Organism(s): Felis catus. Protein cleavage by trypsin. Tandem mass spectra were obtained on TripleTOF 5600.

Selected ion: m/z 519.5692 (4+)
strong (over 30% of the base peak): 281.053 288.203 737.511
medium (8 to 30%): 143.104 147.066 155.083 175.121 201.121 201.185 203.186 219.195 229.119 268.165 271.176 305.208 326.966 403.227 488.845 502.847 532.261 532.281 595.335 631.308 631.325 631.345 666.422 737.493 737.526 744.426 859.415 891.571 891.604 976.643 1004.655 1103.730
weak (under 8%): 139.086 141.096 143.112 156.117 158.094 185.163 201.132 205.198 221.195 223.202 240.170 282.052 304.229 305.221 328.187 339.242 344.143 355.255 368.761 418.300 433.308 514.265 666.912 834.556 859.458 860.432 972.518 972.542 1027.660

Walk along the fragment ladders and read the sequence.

Precursor m/z = 519.5692, charge = 4+, neutral mass = 2074.248 Da.

In the y series, reading runs from the C-terminus and begins at water plus a proton (19.018):
y1 175.121: +156.103 = R
y2 288.203: +113.082 = L/I
y3 403.227: +115.024 = D
y4 532.281: +129.054 = E
y5 631.345: +99.064 = V
y6 744.426: +113.081 = L/I
y7 859.458: +115.032 = D
y8 972.542: +113.084 = L/I
Whole peptide (MH+) minus the last y ion: 1102.71 = residues not identified by this step

b ladder, starting at 1.007 for a proton, read from the N-terminus:
b1 737.511: +736.504 = K(+304.21) with the terminal +304.21
b2 834.556: +97.045 = P
b3 891.571: +57.015 = G
b4 1004.655: +113.084 = L/I
b5 1103.730: +99.075 = V

The peptide comes out as (itraq8)-K(itraq8)PGLVLDIVEDLR, calculated mass 2074.261 Da. The ladders do not distinguish L from I.

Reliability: almost certain
What each peak is:
mz,ion
288.203,y2
737.511,b1
631.345,y5
175.121,y1
502.847,b4++
1004.655,b4
891.571,b3
403.227,y3
268.165,internal PGL
532.281,y4
1103.730,b5
201.121,internal LD-CO
744.426,y6
666.422,b7++
229.119,internal LD
271.176,y2-NH3
158.094,y1-NH3
859.458,y7
344.143,internal VED
514.265,y4-H2O
328.187,internal VLD
834.556,b2
972.542,y8